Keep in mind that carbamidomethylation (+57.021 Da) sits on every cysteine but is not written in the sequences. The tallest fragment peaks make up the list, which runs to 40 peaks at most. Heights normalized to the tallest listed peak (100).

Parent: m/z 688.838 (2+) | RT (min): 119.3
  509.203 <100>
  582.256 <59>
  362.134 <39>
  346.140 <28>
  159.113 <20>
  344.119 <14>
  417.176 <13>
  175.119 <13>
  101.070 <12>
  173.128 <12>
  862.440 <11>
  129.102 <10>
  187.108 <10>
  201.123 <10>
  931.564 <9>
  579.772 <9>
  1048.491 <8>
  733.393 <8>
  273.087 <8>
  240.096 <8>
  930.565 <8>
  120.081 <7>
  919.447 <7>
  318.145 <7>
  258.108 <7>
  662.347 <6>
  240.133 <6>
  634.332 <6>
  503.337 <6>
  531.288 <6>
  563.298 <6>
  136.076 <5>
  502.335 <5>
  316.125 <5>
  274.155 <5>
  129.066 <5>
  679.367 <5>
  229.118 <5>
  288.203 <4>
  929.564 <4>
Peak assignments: 175.119 -> y1, 101.070 -> imm(Q), 173.128 -> a2, 201.123 -> b2, 579.772 -> y11-H2O++, 1048.491 -> y10, 919.447 -> y9, 662.347 -> y6
Possible peptides:
* SLQES[+27.9949]AASELASR | 40%
Measured neutral mass: 1375.661 Da

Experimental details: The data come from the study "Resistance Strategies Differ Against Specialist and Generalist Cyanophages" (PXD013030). Sample details: organism: Synechococcus; treatment: cyanophage infection. The peptides result from digestion with trypsin. Acquired on Q Exactive with HCD.